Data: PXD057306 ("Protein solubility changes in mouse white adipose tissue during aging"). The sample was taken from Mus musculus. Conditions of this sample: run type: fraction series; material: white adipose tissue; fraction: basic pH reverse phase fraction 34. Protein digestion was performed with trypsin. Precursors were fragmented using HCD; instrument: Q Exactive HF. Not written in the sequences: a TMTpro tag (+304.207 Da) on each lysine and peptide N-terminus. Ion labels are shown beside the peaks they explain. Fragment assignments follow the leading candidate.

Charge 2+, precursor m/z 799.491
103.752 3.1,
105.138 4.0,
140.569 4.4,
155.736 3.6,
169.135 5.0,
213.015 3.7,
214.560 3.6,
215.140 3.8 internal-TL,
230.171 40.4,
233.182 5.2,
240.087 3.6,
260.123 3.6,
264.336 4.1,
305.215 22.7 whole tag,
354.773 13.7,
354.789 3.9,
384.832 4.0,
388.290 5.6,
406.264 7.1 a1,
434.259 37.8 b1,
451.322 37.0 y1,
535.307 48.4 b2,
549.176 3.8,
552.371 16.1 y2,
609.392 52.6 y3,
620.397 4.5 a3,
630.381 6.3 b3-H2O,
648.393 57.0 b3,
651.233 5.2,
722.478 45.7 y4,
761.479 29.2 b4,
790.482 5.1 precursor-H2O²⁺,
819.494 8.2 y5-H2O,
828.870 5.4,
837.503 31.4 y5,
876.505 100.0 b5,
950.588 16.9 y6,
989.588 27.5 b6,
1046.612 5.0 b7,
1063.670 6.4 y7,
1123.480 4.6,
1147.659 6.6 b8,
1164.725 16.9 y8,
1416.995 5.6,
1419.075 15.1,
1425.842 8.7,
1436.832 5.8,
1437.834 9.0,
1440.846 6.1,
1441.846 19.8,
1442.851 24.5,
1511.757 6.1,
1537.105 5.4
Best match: ETLIDLGTK
Certainty: 99%
Modified residues: only the fixed ones
Formula: C59[13C]14H126N12[15N]4O22
Monoisotopic mass: 1596.9584 Da
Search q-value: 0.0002
Species: Mus musculus
Order taken from the database: none